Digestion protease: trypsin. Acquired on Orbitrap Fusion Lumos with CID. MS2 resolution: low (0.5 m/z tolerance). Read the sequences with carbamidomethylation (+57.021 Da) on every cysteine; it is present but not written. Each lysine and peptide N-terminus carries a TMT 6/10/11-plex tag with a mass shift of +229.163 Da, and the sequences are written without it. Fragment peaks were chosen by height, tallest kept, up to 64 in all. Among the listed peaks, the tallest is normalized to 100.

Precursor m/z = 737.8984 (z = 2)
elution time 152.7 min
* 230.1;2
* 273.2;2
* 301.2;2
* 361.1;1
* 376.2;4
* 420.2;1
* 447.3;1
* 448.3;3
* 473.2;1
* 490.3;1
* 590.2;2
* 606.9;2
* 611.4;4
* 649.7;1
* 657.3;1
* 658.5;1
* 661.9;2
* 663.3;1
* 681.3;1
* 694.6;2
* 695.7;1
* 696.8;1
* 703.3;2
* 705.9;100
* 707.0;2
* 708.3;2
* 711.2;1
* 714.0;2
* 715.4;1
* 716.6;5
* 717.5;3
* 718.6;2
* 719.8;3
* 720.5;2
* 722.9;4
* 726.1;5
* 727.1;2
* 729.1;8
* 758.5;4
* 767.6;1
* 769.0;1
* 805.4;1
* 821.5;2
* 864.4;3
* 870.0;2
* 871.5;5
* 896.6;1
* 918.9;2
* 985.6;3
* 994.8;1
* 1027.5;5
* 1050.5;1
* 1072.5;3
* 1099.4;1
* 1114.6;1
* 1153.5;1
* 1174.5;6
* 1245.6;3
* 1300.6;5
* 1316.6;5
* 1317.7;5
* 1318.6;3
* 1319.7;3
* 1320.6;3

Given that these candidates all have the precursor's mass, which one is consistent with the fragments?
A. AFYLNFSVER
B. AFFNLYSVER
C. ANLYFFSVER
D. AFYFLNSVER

D (AFYFLNSVER).

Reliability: 0.99
Peaks accounted for: y(7) at 864.4, y(8) +Y at 1027.5, y(9) +F at 1174.5, b(2) +AF at 448.3, b(3) +Y at 611.4, b(4) +F at 758.5, b(5) +L at 871.5, b(6) +N at 985.6, b(7) +S at 1072.5, b(9) +VE at 1300.6, precursor-H2O(2+) at 729.1